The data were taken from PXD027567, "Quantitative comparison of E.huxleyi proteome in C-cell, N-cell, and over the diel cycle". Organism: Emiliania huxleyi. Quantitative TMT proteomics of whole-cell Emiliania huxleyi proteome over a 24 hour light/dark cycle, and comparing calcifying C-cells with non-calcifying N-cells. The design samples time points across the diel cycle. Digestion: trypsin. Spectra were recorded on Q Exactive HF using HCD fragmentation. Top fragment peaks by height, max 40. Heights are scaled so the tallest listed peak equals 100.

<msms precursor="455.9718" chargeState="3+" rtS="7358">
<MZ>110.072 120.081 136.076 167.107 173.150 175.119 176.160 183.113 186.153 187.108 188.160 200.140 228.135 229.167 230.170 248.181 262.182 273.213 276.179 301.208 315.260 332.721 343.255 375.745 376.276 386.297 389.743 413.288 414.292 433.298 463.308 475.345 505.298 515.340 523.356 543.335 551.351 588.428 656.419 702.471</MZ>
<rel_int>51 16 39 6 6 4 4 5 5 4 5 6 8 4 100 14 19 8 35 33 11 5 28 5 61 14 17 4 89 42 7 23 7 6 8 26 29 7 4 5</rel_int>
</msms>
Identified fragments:
230.170 tag ion
414.292 b2
376.276 y1
110.072 imm. H
276.179 b3(2+)
301.208 b1
551.351 b3
475.345 y2
389.743 b5(2+)
386.297 a2
523.356 a3
273.213 a1
228.135 int(LN)
588.428 y3
200.140 int(LN-28)
332.721 b4(2+)
702.471 y4
First choice: (tmt)-ALHLNLVK(tmt), probability 99%
Modifications: a TMT 6/10/11-plex tag on the N-terminus and a TMT 6/10/11-plex tag on K8
Backbone bonds with an ion: 7 of 7
From protein: Tentative urea transporter (DUR1, R1E2T4)
Species: Emiliania huxleyi
Observed mass: 1364.894 Da